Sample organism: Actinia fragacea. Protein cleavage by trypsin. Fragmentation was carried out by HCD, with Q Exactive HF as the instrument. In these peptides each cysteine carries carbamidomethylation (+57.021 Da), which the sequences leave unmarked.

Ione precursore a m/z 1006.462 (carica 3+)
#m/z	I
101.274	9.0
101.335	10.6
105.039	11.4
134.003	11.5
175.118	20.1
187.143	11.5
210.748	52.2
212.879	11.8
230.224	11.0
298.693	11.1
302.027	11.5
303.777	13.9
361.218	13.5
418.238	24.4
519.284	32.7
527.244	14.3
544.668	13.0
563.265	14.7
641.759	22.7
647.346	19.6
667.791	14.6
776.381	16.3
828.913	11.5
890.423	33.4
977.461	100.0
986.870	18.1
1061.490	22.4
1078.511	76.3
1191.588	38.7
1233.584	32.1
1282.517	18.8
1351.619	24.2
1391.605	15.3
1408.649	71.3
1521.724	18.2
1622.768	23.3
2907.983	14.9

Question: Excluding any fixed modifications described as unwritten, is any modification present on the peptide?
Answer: No, none to report.

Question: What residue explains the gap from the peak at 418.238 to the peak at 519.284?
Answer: They sit 101.046 apart, and that matches threonine (T) (residue mass 101.048).

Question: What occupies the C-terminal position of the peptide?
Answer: Arginine, written R.

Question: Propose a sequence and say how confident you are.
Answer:
  SSTSSLCTSEGNAITLGCLTSNEQTGSVR (confidence 0.99)

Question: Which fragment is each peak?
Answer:
  175.12 y1
  361.22 y3
  418.24 y4
  519.28 y5
  563.27 b6
  647.35 y6
  776.38 y7
  890.42 y8
  977.46 y9
  1061.49 y10-NH3
  1078.51 y10
  1191.59 y11
  1282.52 b13
  1351.62 y12
  1391.61 y13-NH3
  1408.65 y13
  1521.72 y14
  1622.77 y15

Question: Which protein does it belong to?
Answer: Uncharacterized protein LOC116286842 (LOC116286842, A0A6P8GYK1, Actinia tenebrosa), residues 927 to 955.

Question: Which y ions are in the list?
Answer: y1, y3, y4, y5, y6, y7, y8, y9, y10, y11, y12, y13, y14 and y15.

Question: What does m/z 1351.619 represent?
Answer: m/z 1351.619 corresponds to y12, i.e. the last 12 residues (CLTSNEQTGSVR), charge 1+.

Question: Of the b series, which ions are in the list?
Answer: b6 and b13.